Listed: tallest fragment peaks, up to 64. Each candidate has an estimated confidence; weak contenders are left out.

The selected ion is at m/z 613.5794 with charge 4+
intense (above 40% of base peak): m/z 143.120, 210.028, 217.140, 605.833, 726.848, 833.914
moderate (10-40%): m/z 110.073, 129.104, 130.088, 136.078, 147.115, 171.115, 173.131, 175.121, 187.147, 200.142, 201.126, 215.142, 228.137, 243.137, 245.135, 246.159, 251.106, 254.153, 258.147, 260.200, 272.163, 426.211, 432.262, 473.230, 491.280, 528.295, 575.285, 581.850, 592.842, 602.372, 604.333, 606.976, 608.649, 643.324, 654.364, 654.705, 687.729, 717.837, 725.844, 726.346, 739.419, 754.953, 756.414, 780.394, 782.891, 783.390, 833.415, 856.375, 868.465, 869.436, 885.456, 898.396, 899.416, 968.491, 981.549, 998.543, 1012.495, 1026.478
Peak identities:
ion	m/z
imm H	110.073
y1-H2O	129.104
y1-NH3	130.088
y1	147.115
y3^2	187.147
y2	260.200
y19^3	654.705
y20^3	687.729
y14^2	754.953
y19^2	981.549
Suggested sequence: ADGM[+15.9949]VSGATHPTGDTVRPALQIIK, 90%
Modified residues: oxidation on M4
Elemental formula: C104H175N31O35S
Calculated mass: 2450.2588 Da
Precursor mass error: +12.1 ppm
Bonds covered: 6 of 23
Measured neutral mass: 2450.288 Da

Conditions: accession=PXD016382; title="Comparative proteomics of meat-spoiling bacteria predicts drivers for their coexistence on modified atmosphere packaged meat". The digest was prepared with trypsin. Instrument used: Q Exactive HF-X. Fragmentation used: HCD.